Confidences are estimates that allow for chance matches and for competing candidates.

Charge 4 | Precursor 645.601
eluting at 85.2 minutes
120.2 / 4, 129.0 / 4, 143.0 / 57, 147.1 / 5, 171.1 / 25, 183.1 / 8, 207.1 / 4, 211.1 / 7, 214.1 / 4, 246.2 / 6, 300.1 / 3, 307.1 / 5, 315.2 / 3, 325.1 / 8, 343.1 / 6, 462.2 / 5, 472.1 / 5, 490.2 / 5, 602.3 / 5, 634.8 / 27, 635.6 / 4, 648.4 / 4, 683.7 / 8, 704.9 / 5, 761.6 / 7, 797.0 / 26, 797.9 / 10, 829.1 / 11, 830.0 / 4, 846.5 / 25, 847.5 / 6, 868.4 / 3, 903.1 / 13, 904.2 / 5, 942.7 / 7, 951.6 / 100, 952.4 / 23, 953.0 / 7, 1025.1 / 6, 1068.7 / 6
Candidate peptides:
1. AVEGSSFPLVALLVRGDHELNEVK - 99%
Chemical formula: C115H187N31O36 | Calculated monoisotopic mass: 2578.3755 Da | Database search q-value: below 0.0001 | Measured neutral mass: 2578.375 Da | Stretches of unproven order: A1-V2, G4-S5, A11-L12, V14-D17, H18-E19, L20-E22
Fragment assignments:
y(17)(2+) 951.6
a(2) 143.0
y(17)(3+) 634.8
y(14)(2+) 797.0
b(2) 171.1
y(15)(2+) 846.5
y(16)(2+) 903.1
y(18)(2+) 1025.1
y(19)(2+) 1068.7
y(2) 246.2
y(5) 602.3
y(4)-NH3 472.1
y(12)(2+) 704.9
y(1) 147.1
y(1)-H2O 129.0
immonium F 120.2
y(11)(2+) 648.4
y(7) 868.4
b(3) 300.1

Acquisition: The proteins underwent trypsin digestion. Acquisition details: instrument Orbitrap Fusion, fragmentation HCD. Fragment masses are of low resolution, good to about 0.5 m/z.